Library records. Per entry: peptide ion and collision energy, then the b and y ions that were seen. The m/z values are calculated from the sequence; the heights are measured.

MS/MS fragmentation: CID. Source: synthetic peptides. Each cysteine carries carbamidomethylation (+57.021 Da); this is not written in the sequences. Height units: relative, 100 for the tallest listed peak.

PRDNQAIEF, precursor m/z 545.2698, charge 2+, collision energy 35
166.086	11	y1
254.161	2	b2
295.129	23	y2
341.667	5	b6²⁺
369.188	1	b3
398.209	16	b7²⁺
408.213	7	y3
462.730	76	b8²⁺
479.250	3	y4
483.231	2	b4
611.290	3	b5
682.327	18	b6
795.411	100	b7
836.378	1	y7
924.453	33	b8

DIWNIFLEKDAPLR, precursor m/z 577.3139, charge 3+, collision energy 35
229.118	9	b2
350.211	1	y6²⁺
385.256	2	y3
414.732	1	y7²⁺
415.198	2	b3
456.293	2	y4
471.274	4	y8²⁺
529.241	1	b4
544.809	8	y9²⁺
571.320	6	y5
601.351	4	y10²⁺
637.824	2	b10²⁺
642.325	3	b5
658.372	10	y11²⁺
673.343	1	b11²⁺
751.412	100	y12²⁺
789.393	1	b6

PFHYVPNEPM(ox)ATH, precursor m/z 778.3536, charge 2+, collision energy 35
257.124	2	y2
328.162	5	y3
382.187	6	b3
545.251	16	b4
572.250	7	y5
644.319	100	b5
656.293	24	y11²⁺
700.819	5	b12²⁺
729.827	10	y12²⁺
741.372	9	b6
912.388	77	y8
1011.456	6	y9
1174.520	13	y10
1299.583	2	b11
1400.630	2	b12

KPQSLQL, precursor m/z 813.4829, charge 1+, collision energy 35
260.160	3	y2
354.214	13	b3
373.245	2	y3
441.246	8	b4
460.277	3	y4
554.330	94	b5
588.335	22	y5
682.388	100	b6
685.388	64	y6

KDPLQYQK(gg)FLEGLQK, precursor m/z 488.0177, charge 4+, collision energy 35
147.113	3	y1
171.095	5	b3²⁺
223.142	6	y4²⁺
227.637	8	b4²⁺
244.129	13	b2
275.171	6	y2
287.663	7	y5²⁺
291.666	70	b5²⁺
341.182	16	b3
344.205	21	y6²⁺
359.541	7	y8³⁺
372.533	7	b8³⁺
373.198	35	b6²⁺
388.255	10	y3
402.228	6	y9³⁺
417.740	10	y7²⁺
421.556	24	b9³⁺
437.227	23	b7²⁺
445.277	89	y4
454.266	54	b4
456.582	38	y10³⁺
459.250	64	b10³⁺
499.268	12	y11³⁺
502.265	34	b11³⁺
521.272	9	b12³⁺
536.963	4	y12³⁺
538.809	26	y8²⁺
558.296	31	b8²⁺
558.966	25	b13³⁺
569.314	4	y13³⁺
574.320	77	y5
582.325	61	b5
601.653	13	b14³⁺
602.838	46	y9²⁺
607.656	3	y14³⁺
631.830	82	b9²⁺
684.370	100	y10²⁺
687.404	27	y6
688.372	81	b10²⁺
745.388	7	b6
748.399	23	y11²⁺
752.893	10	b11²⁺
781.404	4	b12²⁺
804.941	7	y12²⁺
834.472	3	y7
837.946	2	b13²⁺
873.446	3	b7

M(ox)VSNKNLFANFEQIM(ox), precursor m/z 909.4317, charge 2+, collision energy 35
279.137	13	y2
334.143	6	b3
407.196	13	y3
448.186	6	b4
536.238	11	y4
576.281	4	b5
641.816	9	b11²⁺
683.307	17	y5
690.324	13	b6
706.337	9	b12²⁺
742.864	36	y12²⁺
770.367	30	b13²⁺
786.380	19	y13²⁺
797.350	28	y6
803.408	49	b7
826.909	100	b14²⁺
868.387	98	y7
950.476	47	b8
1015.455	38	y8
1021.514	38	b9
1128.539	11	y9
1135.556	17	b10
1242.582	6	y10
1282.625	21	b11
1411.667	23	b12
1484.720	2	y12
1539.726	19	b13
1571.752	4	y13
1652.810	4	b14

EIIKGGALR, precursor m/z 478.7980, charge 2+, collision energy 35
175.119	18	y1
242.660	14	b4²⁺
243.134	29	b2
288.203	7	y2
299.682	4	b6²⁺
301.193	25	y6²⁺
356.218	7	b3
357.735	43	y7²⁺
391.742	18	b8²⁺
414.277	18	y8²⁺
416.262	21	y4
473.283	100	y5
541.334	4	b5
601.378	54	y6
714.462	25	y7
782.477	11	b8

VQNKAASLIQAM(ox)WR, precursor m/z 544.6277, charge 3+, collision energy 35
175.119	2	y1
228.134	3	b2
290.139	2	y4²⁺
342.177	2	b3
350.193	2	b7²⁺
354.168	22	y5²⁺
361.198	14	y2
406.735	38	b8²⁺
410.710	34	y6²⁺
463.277	50	b9²⁺
467.252	5	y7²⁺
470.272	6	b4
508.234	25	y3
510.768	4	y8²⁺
527.306	50	b10²⁺
562.825	15	b11²⁺
579.271	61	y4
581.805	5	y10²⁺
612.346	6	b6
636.342	15	b12²⁺
645.853	2	y11²⁺
699.378	6	b7
702.874	23	y12²⁺
707.329	100	y5
729.382	11	b13²⁺
766.904	4	y13²⁺
812.462	41	b8
820.413	15	y6
925.547	15	b9

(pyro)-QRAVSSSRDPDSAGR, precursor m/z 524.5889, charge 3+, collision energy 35
175.119	2	y1
268.140	7	b2
301.648	3	y6²⁺
303.178	2	y3
339.178	1	b3
390.210	38	y4
428.225	9	b8²⁺
437.212	10	y8²⁺
438.246	4	b4
480.728	3	y9²⁺
485.739	100	b9²⁺
534.265	1	b10²⁺
567.760	17	y11²⁺
591.779	30	b11²⁺
602.289	54	y6
612.310	2	b6
617.295	6	y12²⁺
635.295	6	b12²⁺
652.813	20	y13²⁺
670.813	2	b13²⁺
699.342	11	b7
717.316	4	y7
873.417	2	y8

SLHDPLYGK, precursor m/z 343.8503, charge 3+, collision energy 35
147.113	4	y1
184.102	4	y3²⁺
201.123	3	b2
204.134	8	y2
227.108	71	b4²⁺
240.644	1	y4²⁺
289.171	49	y5²⁺
332.177	41	b6²⁺
338.182	15	b3
367.198	100	y3
413.708	7	b7²⁺
415.214	16	y7²⁺
453.209	23	b4
471.756	3	y8²⁺
480.282	1	y4
550.262	5	b5
577.334	25	y5
663.346	4	b6

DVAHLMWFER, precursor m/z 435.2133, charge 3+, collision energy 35
175.119	3	y1
215.103	10	b2
226.119	3	y3²⁺
304.162	6	y2
319.158	6	y4²⁺
334.165	5	b6²⁺
384.679	2	y5²⁺
427.205	13	b7²⁺
451.230	11	y3
500.739	2	b8²⁺
509.750	1	y7²⁺
536.283	2	b5
545.269	100	y8²⁺
637.309	8	y4
667.323	5	b6

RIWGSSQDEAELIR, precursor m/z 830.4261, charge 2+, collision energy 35
270.192	2	b2
288.203	2	y2
401.287	15	y3
456.272	3	b3
513.293	3	b4
530.330	3	y4
565.765	2	b10²⁺
574.283	1	y10²⁺
600.325	11	b5
601.367	31	y5
602.794	6	y11²⁺
630.286	4	b11²⁺
687.357	6	b6
695.833	1	y12²⁺
730.409	85	y6
743.370	2	b13²⁺
815.416	14	b7
845.436	5	y7
930.443	100	b8
973.495	3	y8
1059.485	32	b9
1060.527	26	y9
1130.522	7	b10
1147.559	4	y10
1204.580	8	y11
1259.565	31	b11
1372.649	14	b12
1390.660	12	y12
1485.733	21	b13
1503.744	10	y13

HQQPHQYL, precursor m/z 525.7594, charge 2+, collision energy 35
266.125	11	b2
295.165	14	y2
314.651	6	b5²⁺
378.680	99	b6²⁺
394.183	9	b3
423.224	6	y3
457.230	5	y7²⁺
460.212	100	b7²⁺
491.236	2	b4
560.283	5	y4
628.295	33	b5
657.336	16	y5
756.354	19	b6
785.394	7	y6
913.453	6	y7